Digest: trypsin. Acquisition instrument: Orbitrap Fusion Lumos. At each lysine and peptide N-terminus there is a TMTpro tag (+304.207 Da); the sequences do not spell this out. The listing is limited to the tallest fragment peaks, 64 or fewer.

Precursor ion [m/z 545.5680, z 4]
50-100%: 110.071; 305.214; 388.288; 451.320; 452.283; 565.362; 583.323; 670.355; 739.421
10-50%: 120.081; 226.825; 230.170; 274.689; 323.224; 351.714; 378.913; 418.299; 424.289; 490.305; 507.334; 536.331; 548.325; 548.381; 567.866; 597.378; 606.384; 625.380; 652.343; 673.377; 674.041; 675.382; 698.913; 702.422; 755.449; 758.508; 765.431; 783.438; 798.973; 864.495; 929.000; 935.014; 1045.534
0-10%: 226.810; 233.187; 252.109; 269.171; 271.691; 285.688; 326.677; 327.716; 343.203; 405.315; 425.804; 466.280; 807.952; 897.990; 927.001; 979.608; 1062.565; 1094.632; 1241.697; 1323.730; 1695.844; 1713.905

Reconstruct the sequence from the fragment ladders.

The precursor m/z of 545.5680 at charge 4+ translates to a neutral mass of 2178.243 Da.

From the C-terminus, the y series, with water plus one proton (19.018) as its origin:
y1 451.320: +432.302 = K(+304.21)
y2 565.362: +114.042 = N
y3 702.422: +137.060 = H
MH+ exceeds the last y ion by 1476.83, corresponding to an unresolved gap

The b-ion series, read from the N-terminus, with a start of 1.007 (one proton):
b1 452.283: +451.276 = F with the terminal +304.21
b2 583.323: +131.040 = M
b3 670.355: +87.032 = S
b4 783.438: +113.083 = L/I
b6 1045.534: +262.096 = possibly D + F, or M + M (order not shown)

Joining the ladders at b 1045.534 and y 702.422: 432.30 = K(+304.21)

Reading, N- to C-terminus: FMSL(262.096 Da)KHNK (unresolved stretches are given as masses). Leu and Ile weigh the same, so both are written L.

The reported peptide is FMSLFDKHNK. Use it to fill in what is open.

The gap of 262.096 is FD, calculated 262.095.
The whole peptide comes to 2178.244 Da, against 2178.243 measured.

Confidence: secure, 99%
Annotation:
110.071 H immonium
120.081 F immonium
252.109 internal HN
305.214 whole tag
343.203 y3-NH3^2
351.714 y3^2
378.913 y4^3
424.289 a1
451.320 y1
452.283 b1
466.280 y6^3
565.362 y2
567.866 y4^2
583.323 b2
625.380 y5^2
652.343 b3-H2O
670.355 b3
698.913 y6^2
702.422 y3
739.421 b7^2
755.449 y7^2
765.431 b4-H2O
783.438 b4
798.973 y8^2
807.952 b8^2
864.495 y9^2
1045.534 b6